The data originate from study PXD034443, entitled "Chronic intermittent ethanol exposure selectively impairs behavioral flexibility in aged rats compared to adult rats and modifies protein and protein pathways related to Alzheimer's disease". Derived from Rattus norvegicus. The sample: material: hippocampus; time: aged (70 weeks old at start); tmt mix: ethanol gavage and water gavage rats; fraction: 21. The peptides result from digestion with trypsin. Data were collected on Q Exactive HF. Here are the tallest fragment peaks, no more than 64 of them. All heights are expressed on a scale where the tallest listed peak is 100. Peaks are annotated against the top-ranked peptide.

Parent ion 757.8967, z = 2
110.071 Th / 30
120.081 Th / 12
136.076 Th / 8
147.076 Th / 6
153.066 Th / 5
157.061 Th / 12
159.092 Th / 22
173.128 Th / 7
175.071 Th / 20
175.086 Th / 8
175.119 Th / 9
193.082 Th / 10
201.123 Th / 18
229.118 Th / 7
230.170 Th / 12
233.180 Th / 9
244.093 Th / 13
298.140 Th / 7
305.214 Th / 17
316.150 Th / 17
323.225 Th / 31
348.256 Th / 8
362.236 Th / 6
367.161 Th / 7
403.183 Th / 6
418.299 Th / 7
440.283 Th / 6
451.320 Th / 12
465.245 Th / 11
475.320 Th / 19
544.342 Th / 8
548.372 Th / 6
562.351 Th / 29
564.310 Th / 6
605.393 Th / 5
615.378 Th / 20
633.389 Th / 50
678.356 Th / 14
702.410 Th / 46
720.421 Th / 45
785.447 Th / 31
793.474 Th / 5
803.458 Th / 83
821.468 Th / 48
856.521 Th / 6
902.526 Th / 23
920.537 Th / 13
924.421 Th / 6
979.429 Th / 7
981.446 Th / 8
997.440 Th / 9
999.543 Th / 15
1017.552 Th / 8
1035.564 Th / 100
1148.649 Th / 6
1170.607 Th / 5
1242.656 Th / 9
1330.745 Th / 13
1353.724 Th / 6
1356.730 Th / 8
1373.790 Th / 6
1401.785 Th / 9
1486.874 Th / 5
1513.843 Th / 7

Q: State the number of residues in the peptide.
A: Its length is 13 residues.

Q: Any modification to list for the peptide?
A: Yes, the peptide is modified: a TMTpro tag on the N-terminus.

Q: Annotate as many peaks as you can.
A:
  1035.564 b8
  803.458 b6-H2O
  633.389 b4
  821.468 b6
  702.410 b5-H2O
  720.421 b5
  562.351 b3
  902.526 b7-H2O
  615.378 b4-H2O
  175.071 y2-H2O
  475.320 b2
  201.123 LS internal
  316.150 TVD internal
  305.214 intact tag
  920.537 b7
  193.082 y2
  544.342 b3-H2O
  1017.552 b8-H2O
  173.128 LS-CO internal
  298.140 TVD-H2O internal
  229.118 DL internal
  362.236 b1
  1148.649 b9
  403.183 STVD internal
  605.393 a4
  793.474 a6

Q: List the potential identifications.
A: (tmtpro)-GLSASTVDLSSSS - 99%

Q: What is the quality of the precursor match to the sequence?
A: The error is -0.5 ppm relative to the theoretical m/z of 757.8971.

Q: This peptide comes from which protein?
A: Kinesin light chain 4 (Klc4, Q5PQM2), residues 607 to 619.